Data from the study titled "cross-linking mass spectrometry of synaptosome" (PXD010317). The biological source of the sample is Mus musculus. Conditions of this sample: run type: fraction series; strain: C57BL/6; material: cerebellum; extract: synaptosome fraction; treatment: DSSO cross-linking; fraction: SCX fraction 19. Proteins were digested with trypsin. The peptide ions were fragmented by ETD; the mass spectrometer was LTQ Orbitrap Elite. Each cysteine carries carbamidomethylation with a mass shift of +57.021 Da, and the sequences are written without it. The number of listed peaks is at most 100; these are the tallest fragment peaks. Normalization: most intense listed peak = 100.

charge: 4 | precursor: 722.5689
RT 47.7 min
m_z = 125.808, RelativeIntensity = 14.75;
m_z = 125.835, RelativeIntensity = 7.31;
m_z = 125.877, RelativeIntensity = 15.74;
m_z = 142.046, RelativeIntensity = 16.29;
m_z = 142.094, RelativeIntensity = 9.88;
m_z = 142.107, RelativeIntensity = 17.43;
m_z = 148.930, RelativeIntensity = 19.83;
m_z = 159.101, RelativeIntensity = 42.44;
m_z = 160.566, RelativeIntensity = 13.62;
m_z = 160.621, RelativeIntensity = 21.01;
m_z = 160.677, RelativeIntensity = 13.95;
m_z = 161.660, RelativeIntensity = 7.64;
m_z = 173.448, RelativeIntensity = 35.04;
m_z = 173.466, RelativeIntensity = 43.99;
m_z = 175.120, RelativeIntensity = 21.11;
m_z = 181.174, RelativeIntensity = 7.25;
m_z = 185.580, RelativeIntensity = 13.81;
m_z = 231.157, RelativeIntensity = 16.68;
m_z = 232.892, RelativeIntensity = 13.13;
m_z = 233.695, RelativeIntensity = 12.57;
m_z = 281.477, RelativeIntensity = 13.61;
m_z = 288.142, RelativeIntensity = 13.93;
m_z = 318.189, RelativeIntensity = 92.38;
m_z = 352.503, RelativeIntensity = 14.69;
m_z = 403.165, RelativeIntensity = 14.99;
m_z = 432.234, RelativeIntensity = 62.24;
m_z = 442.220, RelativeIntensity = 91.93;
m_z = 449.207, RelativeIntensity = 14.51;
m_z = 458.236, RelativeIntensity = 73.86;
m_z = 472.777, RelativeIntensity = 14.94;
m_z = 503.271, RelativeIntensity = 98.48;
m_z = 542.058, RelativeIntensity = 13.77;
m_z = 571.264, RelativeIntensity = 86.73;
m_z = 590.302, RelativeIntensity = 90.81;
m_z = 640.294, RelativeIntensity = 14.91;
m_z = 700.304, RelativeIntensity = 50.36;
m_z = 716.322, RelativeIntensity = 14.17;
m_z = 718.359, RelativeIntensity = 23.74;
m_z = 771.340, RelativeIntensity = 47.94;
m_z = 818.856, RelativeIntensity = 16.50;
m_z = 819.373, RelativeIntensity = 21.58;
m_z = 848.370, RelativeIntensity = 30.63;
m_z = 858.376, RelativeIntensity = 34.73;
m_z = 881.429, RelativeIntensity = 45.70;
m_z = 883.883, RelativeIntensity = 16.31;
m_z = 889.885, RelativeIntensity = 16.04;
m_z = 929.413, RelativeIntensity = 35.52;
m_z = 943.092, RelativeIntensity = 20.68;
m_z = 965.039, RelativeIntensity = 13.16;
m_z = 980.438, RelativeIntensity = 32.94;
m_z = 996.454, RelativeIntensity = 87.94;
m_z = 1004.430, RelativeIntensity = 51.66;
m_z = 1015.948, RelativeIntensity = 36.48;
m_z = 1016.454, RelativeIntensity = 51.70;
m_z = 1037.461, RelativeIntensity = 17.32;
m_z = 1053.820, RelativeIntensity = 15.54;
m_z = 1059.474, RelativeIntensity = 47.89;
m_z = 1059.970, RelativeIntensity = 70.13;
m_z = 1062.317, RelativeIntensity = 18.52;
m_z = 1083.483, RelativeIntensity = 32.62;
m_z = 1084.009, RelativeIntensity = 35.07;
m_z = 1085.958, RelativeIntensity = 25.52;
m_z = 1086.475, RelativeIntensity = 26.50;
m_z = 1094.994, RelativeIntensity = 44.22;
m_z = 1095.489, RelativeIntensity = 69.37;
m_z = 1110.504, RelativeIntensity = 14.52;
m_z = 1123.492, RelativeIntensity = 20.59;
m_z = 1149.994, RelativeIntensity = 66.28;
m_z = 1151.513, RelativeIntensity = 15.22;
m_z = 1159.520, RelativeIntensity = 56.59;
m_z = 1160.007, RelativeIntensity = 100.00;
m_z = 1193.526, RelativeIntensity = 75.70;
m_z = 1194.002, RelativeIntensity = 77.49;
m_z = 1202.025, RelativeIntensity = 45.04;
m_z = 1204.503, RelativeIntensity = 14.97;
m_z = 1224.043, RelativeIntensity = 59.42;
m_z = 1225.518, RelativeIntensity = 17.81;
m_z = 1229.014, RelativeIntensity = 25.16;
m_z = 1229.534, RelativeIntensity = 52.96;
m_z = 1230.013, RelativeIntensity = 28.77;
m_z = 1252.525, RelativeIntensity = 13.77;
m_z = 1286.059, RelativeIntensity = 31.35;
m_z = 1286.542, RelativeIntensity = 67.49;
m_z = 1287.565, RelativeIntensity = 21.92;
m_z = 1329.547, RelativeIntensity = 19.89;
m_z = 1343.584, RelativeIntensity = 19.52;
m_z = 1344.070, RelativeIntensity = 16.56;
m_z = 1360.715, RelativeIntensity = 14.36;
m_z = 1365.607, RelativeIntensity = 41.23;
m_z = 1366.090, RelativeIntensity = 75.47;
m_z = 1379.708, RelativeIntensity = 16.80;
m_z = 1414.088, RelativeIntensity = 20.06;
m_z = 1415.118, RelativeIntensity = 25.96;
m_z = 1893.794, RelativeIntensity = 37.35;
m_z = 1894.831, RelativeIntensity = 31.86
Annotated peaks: 175.120 y1 +R; 458.236 y4 +GPE; 716.322 y6 +EE; 159.101 z1 +R; 288.142 z2 +E; 442.220 z4 +GP; 571.264 z5 +E; 700.304 z6 +E; 771.340 z7 +A; 858.376 z8 +S; 929.413 z9 +A; 1123.492 z11 +HG; 1252.525 z12 +E; 889.885 z18++; 1004.430 z20++ +DN; 1085.958 z21++ +Y; 1149.994 z22++ +Q; 1229.014 z24++ +AS; 1286.059 z25++ +N; 1329.547 z26++ +S; 231.157 c2 +RG; 318.189 c3 +S; 432.234 c4 +N; 503.271 c5 +A; 590.302 c6 +S; 718.359 c7 +Q; 881.429 c8 +Y; 996.454 c9 +D; 1110.504 c10 +N; 818.856 c16++; 980.438 c19++ +EHG; 1015.948 c20++ +A; 1059.474 c21++ +S; 1094.994 c22++ +A; 1159.520 c23++ +E; 1224.043 c24++ +E; 1365.607 c27++ +GPE; 1016.454 c20++ isotope; 1059.970 c21++ isotope; 1095.489 c22++ isotope
Putative IDs:
1) RGSNASQYDNVPGGESEHGASAEEGPER (firm)
PTMs: none
Chemical formula: C115H175N39O49
Theoretical neutral mass: 2886.2401 Da
Backbone bonds with an ion: 19 of 27
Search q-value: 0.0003
Source protein: USP6 N-terminal-like protein (Usp6nl, Q80XC3)
Position in protein: 542-569
Organism: Mus musculus
Precursor neutral mass: 2886.246 Da
Stretches of unproven order: R1-G2, V11-S16, H18-G19, G25-P26